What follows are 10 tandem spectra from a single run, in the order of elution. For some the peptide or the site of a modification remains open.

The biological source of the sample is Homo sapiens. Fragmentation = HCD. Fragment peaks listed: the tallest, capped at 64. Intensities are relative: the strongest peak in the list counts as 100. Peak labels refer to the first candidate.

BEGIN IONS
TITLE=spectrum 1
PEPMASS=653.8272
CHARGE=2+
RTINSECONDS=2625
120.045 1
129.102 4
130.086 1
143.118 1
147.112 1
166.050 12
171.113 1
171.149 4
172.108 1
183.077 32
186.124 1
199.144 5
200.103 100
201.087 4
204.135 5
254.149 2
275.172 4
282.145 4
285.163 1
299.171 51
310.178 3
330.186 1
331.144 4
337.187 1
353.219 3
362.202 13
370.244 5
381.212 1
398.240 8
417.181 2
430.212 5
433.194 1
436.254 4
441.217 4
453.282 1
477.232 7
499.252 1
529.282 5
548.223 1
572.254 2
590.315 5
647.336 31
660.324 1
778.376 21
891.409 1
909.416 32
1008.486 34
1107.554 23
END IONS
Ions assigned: [(147.112, "y1 +K"), (204.135, "y2 +G"), (275.172, "y3 +A"), (362.202, "y4 +S"), (477.232, "y5 +D"), (590.315, "y6 +L"), (647.336, "y7 +G"), (778.376, "y8 +M"), (909.416, "y9 +M"), (1008.486, "y10 +V"), (1107.554, "y11 +V"), (200.103, "b2 +AQ"), (299.171, "b3 +V"), (398.240, "b4 +V"), (529.282, "b5 +M"), (660.324, "b6 +M"), (129.102, "y1-H2O"), (130.086, "y1-NH3"), (186.124, "y2-H2O"), (891.409, "y9-H2O"), (183.077, "b2-NH3"), (282.145, "b3-NH3"), (381.212, "b4-NH3"), (172.108, "a2"), (370.244, "a4"), (143.118, "int GL-CO"), (171.113, "int GL"), (171.149, "int VV-CO"), (199.144, "int VV"), (330.186, "int VVM"), (417.181, "int MGLD"), (433.194, "int MMGL")]
Sequences that fit: {"AQVVMMGLDSAGK": 0.99}
Mass error: -1.7 ppm
Cleavages seen: 11 of 12

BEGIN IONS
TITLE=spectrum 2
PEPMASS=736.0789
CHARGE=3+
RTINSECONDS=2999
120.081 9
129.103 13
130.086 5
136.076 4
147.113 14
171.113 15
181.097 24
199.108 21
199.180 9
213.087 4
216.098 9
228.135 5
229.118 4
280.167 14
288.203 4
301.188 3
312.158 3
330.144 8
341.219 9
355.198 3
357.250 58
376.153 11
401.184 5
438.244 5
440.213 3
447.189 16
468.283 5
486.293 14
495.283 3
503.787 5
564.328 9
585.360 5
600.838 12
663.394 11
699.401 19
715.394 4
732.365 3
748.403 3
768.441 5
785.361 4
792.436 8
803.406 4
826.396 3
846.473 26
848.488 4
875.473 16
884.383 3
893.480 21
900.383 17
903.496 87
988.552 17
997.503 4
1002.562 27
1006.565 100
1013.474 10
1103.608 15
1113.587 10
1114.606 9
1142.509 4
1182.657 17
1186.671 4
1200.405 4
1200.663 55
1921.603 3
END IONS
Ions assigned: [(147.113, "y1 +K"), (357.250, "y3 +PL"), (486.293, "y4 +E"), (585.360, "y5 +V"), (699.401, "y6 +N"), (846.473, "y7 +F"), (903.496, "y8 +G"), (1002.562, "y9 +V"), (1200.663, "y11 +PT"), (600.838, "y11 2+"), (564.328, "b5"), (663.394, "b6 +V"), (792.436, "b7 +E"), (893.480, "b8 +T"), (1006.565, "b9 +L"), (503.787, "b9 2+"), (129.103, "y1-H2O"), (130.086, "y1-NH3"), (468.283, "y4-H2O"), (1182.657, "y11-H2O"), (875.473, "b8-H2O"), (438.244, "b8-H2O 2+"), (988.552, "b9-H2O"), (1186.671, "b11-H2O"), (171.113, "int PT-CO"), (181.097, "int PT-H2O"), (199.108, "int PT"), (229.118, "int VE"), (341.219, "int QLV"), (355.198, "int PTVG"), (440.213, "int NVEP"), (120.081, "immonium F")]
Sequences that fit: {"KGHQLVETLPTVGFNVEPLK": 0.99}
Mass error: -0.4 ppm
Cleavages seen: 13 of 19

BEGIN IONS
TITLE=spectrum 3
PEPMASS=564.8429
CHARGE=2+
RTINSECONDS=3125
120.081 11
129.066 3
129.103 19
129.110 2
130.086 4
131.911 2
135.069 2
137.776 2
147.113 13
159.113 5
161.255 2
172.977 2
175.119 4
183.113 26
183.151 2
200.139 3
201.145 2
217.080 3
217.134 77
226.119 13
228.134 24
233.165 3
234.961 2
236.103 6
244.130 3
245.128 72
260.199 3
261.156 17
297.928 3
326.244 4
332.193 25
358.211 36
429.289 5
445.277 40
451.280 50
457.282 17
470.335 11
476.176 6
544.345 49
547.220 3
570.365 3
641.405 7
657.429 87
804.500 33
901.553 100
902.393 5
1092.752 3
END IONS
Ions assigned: [(147.113, "y1 +K"), (261.156, "y2 +N"), (332.193, "y3 +A"), (445.277, "y4 +L"), (544.345, "y5 +V"), (657.429, "y6 +L"), (804.500, "y7 +F"), (901.553, "y8 +P"), (451.280, "y8 2+"), (129.066, "b2 +AG"), (228.134, "b3 +V"), (129.103, "y1-H2O"), (130.086, "y1-NH3"), (244.130, "y2-NH3"), (200.139, "a3"), (217.134, "int PF-CO"), (245.128, "int PF"), (326.244, "int LVL"), (358.211, "int PFL"), (457.282, "int VPFL"), (570.365, "int PFLVL"), (641.405, "int PFLVLA"), (120.081, "immonium F")]
Sequences that fit: {"AGVPFLVLANK": 0.99}
Mass error: +0.9 ppm
Cleavages seen: 9 of 10

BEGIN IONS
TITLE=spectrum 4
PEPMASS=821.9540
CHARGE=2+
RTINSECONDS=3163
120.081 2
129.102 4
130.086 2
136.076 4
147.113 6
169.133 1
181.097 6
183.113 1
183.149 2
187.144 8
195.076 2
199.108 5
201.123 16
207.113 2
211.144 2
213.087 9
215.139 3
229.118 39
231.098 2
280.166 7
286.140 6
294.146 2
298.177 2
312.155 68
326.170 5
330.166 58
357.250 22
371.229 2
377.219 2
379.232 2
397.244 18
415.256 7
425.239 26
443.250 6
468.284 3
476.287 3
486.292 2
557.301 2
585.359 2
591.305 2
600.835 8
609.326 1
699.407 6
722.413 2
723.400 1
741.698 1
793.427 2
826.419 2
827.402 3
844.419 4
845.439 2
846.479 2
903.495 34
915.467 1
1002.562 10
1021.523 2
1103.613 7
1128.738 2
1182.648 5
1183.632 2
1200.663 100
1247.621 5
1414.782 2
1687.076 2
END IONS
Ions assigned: [(147.113, "y1 +K"), (357.250, "y3 +PL"), (486.292, "y4 +E"), (585.359, "y5 +V"), (699.407, "y6 +N"), (846.479, "y7 +F"), (903.495, "y8 +G"), (1002.562, "y9 +V"), (1103.613, "y10 +T"), (1200.663, "y11 +P"), (600.835, "y11 2+"), (1414.782, "y13 +TL"), (229.118, "b2 +VE"), (330.166, "b3 +T"), (443.250, "b4 +L"), (129.102, "y1-H2O"), (130.086, "y1-NH3"), (468.284, "y4-H2O"), (1182.648, "y11-H2O"), (1183.632, "y11-NH3"), (312.155, "b3-H2O"), (425.239, "b4-H2O"), (722.413, "b7-H2O"), (201.123, "a2"), (415.256, "a4"), (181.097, "int PT-H2O"), (183.149, "int LP-CO"), (187.144, "int TL-CO"), (199.108, "int PT"), (211.144, "int LP"), (213.087, "int ET-H2O"), (215.139, "int TL"), (231.098, "int ET"), (280.166, "int PTV-H2O"), (298.177, "int PTV"), (326.170, "int VEP"), (120.081, "immonium F")]
Sequences that fit: {"VETLPTVGFNVEPLK": 0.99}
Mass error: -2.6 ppm
Cleavages seen: 12 of 14

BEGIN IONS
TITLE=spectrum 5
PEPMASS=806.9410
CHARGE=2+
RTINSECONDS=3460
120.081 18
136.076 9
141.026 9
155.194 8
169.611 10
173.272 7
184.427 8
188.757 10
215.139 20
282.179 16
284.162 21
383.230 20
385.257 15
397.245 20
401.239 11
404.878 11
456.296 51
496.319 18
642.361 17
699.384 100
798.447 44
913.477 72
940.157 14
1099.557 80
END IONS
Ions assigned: [(385.257, "y3 +PLR"), (456.296, "y4 +A"), (642.361, "y6 +GQ[Deamidated]"), (699.384, "y7 +G"), (798.447, "y8 +V"), (913.477, "y9 +D"), (1099.557, "y10 +W"), (401.239, "b4"), (282.179, "b3-H2O"), (383.230, "b4-H2O"), (496.319, "b5-H2O"), (215.139, "int LT")]
Sequences that fit: {"VSLTLWDVGGQ[Deamidated]APLR": 0.99}
Mass error: +3.3 ppm
Cleavages seen: 8 of 14

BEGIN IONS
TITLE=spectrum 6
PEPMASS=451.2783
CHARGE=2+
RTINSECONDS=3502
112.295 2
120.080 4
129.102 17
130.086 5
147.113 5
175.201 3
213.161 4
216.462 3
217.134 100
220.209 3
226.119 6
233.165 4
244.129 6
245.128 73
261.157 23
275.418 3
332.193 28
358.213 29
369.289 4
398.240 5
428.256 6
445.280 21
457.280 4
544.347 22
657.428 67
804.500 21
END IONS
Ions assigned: [(147.113, "y1 +K"), (261.157, "y2 +N"), (332.193, "y3 +A"), (445.280, "y4 +L"), (544.347, "y5 +V"), (657.428, "y6 +L"), (804.500, "y7 +F"), (245.128, "b2 +PF"), (358.213, "b3 +L"), (457.280, "b4 +V"), (129.102, "y1-H2O"), (130.086, "y1-NH3"), (244.129, "y2-NH3"), (428.256, "y4-NH3"), (217.134, "a2"), (213.161, "int LV"), (398.240, "int VLAN"), (120.080, "immonium F")]
Sequences that fit: {"PFLVLANK": 0.99}
Mass error: -1.4 ppm
Cleavages seen: 7 of 7

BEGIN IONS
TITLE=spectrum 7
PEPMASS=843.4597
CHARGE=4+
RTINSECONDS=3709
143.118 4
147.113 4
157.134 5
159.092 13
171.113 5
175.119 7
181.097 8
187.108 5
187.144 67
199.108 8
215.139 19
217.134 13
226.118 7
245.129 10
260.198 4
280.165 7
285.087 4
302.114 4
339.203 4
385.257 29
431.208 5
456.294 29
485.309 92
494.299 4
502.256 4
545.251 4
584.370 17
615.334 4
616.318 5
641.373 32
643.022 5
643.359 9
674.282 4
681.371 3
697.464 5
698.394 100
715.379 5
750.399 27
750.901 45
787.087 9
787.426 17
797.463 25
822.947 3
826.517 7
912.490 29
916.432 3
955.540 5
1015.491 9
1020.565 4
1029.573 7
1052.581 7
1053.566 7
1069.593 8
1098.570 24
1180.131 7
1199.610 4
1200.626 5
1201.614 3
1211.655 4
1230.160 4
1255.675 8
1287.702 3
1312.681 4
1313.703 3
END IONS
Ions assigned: [(175.119, "y1 +R"), (385.257, "y3 +PL"), (456.294, "y4 +A"), (641.373, "y6 +GQ"), (698.394, "y7 +G"), (797.463, "y8 +V"), (912.490, "y9 +D"), (1098.570, "y10 +W"), (1211.655, "y11 +L"), (215.139, "b2 +TL"), (1230.160, "b23 2+"), (681.371, "y7-NH3"), (494.299, "b5-H2O"), (187.144, "a2"), (171.113, "int PT-CO"), (181.097, "int PT-H2O"), (187.108, "int VS"), (199.108, "int PT"), (226.118, "int APG"), (302.114, "int WD"), (159.092, "immonium W")]
Sequences that fit: {"TLPTVGFN[Deamidated]VEPLKAPGHVSLTLWDVGGQAPLR": 0.75, "TLPTVGFNVEPLKAPGHVSLTLWDVGGQAPLR at M+1": 0.10}

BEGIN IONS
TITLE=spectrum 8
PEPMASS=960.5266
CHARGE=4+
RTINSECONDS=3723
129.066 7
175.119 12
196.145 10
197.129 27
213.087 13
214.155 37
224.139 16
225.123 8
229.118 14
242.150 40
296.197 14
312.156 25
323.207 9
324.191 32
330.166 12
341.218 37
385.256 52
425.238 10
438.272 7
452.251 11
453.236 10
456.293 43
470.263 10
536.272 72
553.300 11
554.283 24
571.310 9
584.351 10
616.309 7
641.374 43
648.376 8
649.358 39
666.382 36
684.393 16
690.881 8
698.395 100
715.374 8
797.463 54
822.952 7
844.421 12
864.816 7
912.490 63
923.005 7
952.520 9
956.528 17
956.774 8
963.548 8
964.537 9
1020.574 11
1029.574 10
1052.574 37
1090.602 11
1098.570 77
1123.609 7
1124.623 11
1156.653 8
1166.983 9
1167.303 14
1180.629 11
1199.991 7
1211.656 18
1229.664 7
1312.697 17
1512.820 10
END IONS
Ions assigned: [(175.119, "y1 +R"), (385.256, "y3 +PL"), (456.293, "y4 +A"), (584.351, "y5 +Q"), (641.374, "y6 +G"), (698.395, "y7 +G"), (797.463, "y8 +V"), (912.490, "y9 +D"), (1098.570, "y10 +W"), (1211.656, "y11 +L"), (1312.697, "y12 +T"), (1512.820, "y14 +SL"), (1156.653, "y22 2+"), (1052.574, "y30 3+"), (1199.991, "y34 3+"), (242.150, "b2 +QL"), (341.218, "b3 +V"), (470.263, "b4 +E"), (571.310, "b5 +T"), (684.393, "b6 +L"), (224.139, "b2-H2O"), (225.123, "b2-NH3"), (323.207, "b3-H2O"), (324.191, "b3-NH3"), (452.251, "b4-H2O"), (453.236, "b4-NH3"), (553.300, "b5-H2O"), (554.283, "b5-NH3"), (666.382, "b6-H2O"), (963.548, "b9-H2O"), (964.537, "b9-NH3"), (1020.574, "b10-H2O"), (214.155, "a2"), (229.118, "int VE"), (312.156, "int VET-H2O"), (330.166, "int VET"), (616.309, "int PTVGFN")]
Sequences that fit: {"QLVETLPTVGFNVEPLKAPGHVSLTLWDVGGQAPLR": 0.99}
Mass error: -0.2 ppm
Cleavages seen: 18 of 35

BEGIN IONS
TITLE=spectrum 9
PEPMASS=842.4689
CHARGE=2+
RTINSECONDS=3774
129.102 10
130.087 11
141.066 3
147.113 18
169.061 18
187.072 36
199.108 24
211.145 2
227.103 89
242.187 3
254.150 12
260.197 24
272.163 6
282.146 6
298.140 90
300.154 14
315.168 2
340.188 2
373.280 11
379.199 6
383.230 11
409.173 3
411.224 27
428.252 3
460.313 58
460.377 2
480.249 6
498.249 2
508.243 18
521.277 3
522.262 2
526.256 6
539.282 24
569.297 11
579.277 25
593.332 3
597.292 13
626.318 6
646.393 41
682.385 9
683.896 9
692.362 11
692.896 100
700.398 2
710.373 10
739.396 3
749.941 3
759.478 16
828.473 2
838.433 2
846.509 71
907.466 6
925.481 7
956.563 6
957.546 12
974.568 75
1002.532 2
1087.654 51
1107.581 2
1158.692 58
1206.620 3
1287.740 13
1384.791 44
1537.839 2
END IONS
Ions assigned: [(147.113, "y1 +K"), (260.197, "y2 +L"), (373.280, "y3 +L"), (460.313, "y4 +S"), (646.393, "y5 +W"), (759.478, "y6 +L"), (846.509, "y7 +S"), (974.568, "y8 +Q"), (1087.654, "y9 +L"), (1158.692, "y10 +A"), (1287.740, "y11 +E"), (1384.791, "y12 +P"), (692.896, "y12 2+"), (187.072, "b2 +EG"), (300.154, "b3 +L"), (526.256, "b5 +PE"), (597.292, "b6 +A"), (710.373, "b7 +L"), (838.433, "b8 +Q"), (1537.839, "b14"), (129.102, "y1-H2O"), (130.087, "y1-NH3"), (242.187, "y2-H2O"), (956.563, "y8-H2O"), (957.546, "y8-NH3"), (683.896, "y12-H2O 2+"), (169.061, "b2-H2O"), (282.146, "b3-H2O"), (379.199, "b4-H2O"), (508.243, "b5-H2O"), (579.277, "b6-H2O"), (692.362, "b7-H2O"), (1206.620, "b11-H2O"), (272.163, "a3"), (569.297, "a6"), (199.108, "int PE-CO"), (211.145, "int LP"), (227.103, "int PE"), (298.140, "int PEA"), (340.188, "int LPE"), (411.224, "int LPEA"), (539.282, "int PEALQ"), (626.318, "int PEALQS")]
Sequences that fit: {"EGLPEALQSLWSLLK": 0.99}
Mass error: -0.6 ppm
Cleavages seen: 13 of 14

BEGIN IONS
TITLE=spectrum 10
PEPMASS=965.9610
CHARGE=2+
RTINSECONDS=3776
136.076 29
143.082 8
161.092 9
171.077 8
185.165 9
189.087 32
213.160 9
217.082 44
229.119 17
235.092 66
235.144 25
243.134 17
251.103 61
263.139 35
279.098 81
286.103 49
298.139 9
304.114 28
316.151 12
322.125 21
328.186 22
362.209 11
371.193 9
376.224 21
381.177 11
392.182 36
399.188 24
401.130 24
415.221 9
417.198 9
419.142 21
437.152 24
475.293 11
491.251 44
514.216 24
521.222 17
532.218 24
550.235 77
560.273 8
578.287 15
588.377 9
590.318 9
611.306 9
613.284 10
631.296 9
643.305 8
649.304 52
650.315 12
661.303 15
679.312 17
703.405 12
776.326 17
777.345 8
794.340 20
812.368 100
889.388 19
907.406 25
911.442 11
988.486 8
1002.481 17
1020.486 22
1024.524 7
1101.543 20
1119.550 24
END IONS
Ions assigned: [(235.092, "y2 +TD"), (322.125, "y3 +S"), (437.152, "y4 +D"), (550.235, "y5 +L"), (649.304, "y6 +V"), (812.368, "y7 +Y"), (911.442, "y8 +V"), (1024.524, "y9 +L"), (279.098, "b2 +DY"), (392.182, "b3 +L"), (521.222, "b4 +E"), (907.406, "b8"), (1020.486, "b9 +L"), (1119.550, "b10 +V"), (217.082, "y2-H2O"), (304.114, "y3-H2O"), (419.142, "y4-H2O"), (631.296, "y6-H2O"), (889.388, "b8-H2O"), (1002.481, "b9-H2O"), (1101.543, "b10-H2O"), (251.103, "a2"), (161.092, "int ST-CO"), (171.077, "int ST-H2O"), (185.165, "int LV-CO"), (189.087, "int ST"), (213.160, "int LV"), (229.119, "int DI"), (235.144, "int VY-CO"), (243.134, "int LE"), (263.139, "int VY"), (298.139, "int LDS-H2O"), (316.151, "int LDS"), (328.186, "int VLD"), (362.209, "int VYV"), (376.224, "int LVY"), (415.221, "int VLDS"), (417.198, "int LDST"), (475.293, "int LVYV"), (491.251, "int YVLD"), (136.076, "immonium Y")]
Sequences that fit: {"DYLEGTDILVYVLDSTD": 0.99}
Mass error: -1.1 ppm
Cleavages seen: 11 of 16